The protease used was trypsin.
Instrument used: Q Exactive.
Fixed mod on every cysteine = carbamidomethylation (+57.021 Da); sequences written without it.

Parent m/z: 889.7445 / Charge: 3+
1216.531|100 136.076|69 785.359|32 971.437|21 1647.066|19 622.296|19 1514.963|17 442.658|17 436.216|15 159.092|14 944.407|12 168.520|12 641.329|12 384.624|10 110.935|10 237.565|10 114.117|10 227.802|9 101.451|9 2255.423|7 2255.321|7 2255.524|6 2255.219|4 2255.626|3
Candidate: IREQNSSYADSSLGTSWYWSSSR
Estimated confidence: very likely
Chemical formula: C115H167N33O41 | Monoisotopic mass: 2666.1997 Da | Intensity explained: 61% | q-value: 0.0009 | Measured neutral mass: 2666.212 Da | Residues the ladder does not order: I1-L13, G14-S16, S20-R23
Ions assigned:
1216.531|100[y10] 136.076|69[imm. Y] 785.359|32[y6] 971.437|21[y7] 1647.066|19[?] 622.296|19[y5] 1514.963|17[?] 442.658|17[?] 436.216|15[y4] 159.092|14[imm. W] 944.407|12[?] 168.520|12[?] 641.329|12[?] 384.624|10[?] 110.935|10[?] 237.565|10[?] 114.117|10[?] 227.802|9[?] 101.451|9[?] 2255.423|7[?] 2255.321|7[?] 2255.524|6[?] 2255.219|4[?] 2255.626|3[?]